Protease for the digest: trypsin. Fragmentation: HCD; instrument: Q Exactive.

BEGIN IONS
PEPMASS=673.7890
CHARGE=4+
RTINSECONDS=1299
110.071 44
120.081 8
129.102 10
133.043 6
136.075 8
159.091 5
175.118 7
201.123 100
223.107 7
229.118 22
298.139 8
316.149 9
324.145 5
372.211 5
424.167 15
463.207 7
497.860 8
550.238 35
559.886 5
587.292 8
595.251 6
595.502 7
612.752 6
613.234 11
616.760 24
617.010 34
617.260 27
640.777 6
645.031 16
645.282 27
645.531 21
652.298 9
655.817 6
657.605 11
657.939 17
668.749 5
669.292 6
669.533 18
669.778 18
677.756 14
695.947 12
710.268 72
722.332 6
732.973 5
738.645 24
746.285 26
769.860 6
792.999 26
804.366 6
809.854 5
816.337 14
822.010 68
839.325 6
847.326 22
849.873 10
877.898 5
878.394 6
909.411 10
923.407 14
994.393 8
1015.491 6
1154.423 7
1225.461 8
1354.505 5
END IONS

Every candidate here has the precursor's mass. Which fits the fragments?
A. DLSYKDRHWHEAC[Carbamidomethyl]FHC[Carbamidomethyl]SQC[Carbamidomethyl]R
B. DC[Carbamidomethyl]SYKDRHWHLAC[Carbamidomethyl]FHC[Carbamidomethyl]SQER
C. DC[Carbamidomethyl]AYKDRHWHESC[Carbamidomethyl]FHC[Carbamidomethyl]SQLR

(A)

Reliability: confident
Peak annotations:
Imm-H 110.071
Imm-F 120.081
Imm-C(cam) 133.043
Imm-Y 136.075
Imm-W 159.091
y1 175.118
a2 201.123
b2 229.118
b3-H2O 298.139
b3 316.149
internal HW 324.145
y6^2 424.167
y3 463.207
y11^3 497.860
y4 550.238
y12^3 559.886
y9^2 613.234
y18^4 616.760
y18^4 isotope 617.010
y18^4 2nd isotope 617.260
y19^4 645.031
y19^4 isotope 645.282
y19^4 2nd isotope 645.531
y14^3 657.605
y14^3 isotope 657.939
y10-H2O^2 668.749
precursor-NH3^4 669.533
precursor-NH3^4 isotope 669.778
y10^2 677.756
y15^3 695.947
y5 710.268
b6 722.332
y16^3 738.645
y11^2 746.285
b12^2 769.860
y17^3 792.999
y18^3 822.010
y12^2 839.325
y6 847.326
b13^2 849.873
b14^2 923.407
y7 994.393
b8 1015.491
y8 1154.423
y9 1225.461
y10 1354.505